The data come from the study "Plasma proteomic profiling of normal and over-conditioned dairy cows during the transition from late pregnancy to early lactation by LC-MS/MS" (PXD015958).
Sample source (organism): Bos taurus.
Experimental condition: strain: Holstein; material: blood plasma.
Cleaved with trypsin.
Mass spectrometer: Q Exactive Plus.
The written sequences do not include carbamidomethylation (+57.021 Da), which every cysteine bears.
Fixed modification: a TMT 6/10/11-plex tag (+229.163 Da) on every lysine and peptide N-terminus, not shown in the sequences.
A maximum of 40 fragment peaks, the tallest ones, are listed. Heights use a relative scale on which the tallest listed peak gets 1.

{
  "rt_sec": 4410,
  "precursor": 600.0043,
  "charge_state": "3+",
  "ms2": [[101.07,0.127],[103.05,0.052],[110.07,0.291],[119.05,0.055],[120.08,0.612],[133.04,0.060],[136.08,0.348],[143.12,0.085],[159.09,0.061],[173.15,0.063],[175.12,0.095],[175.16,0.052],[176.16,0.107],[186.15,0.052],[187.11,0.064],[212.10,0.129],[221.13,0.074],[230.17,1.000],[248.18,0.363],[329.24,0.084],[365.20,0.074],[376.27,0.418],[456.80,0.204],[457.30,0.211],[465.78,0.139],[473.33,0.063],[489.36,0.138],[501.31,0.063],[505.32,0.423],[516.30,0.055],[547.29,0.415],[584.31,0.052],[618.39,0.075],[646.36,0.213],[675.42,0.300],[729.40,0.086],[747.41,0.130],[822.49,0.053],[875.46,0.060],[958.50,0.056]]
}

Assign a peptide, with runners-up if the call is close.
1) TTDVTQTFGIEK	confident, 99%

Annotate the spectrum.
376.27 y1 +K; 505.32 y2 +E; 675.42 y4 +GI; 822.49 y5 +F; 547.29 b3 +TTD; 646.36 b4 +V; 747.41 b5 +T; 875.46 b6 +Q; 729.40 b5-H2O; 958.50 b7-H2O; 101.07 imm(Q); 120.08 imm(F); 230.17 intact tag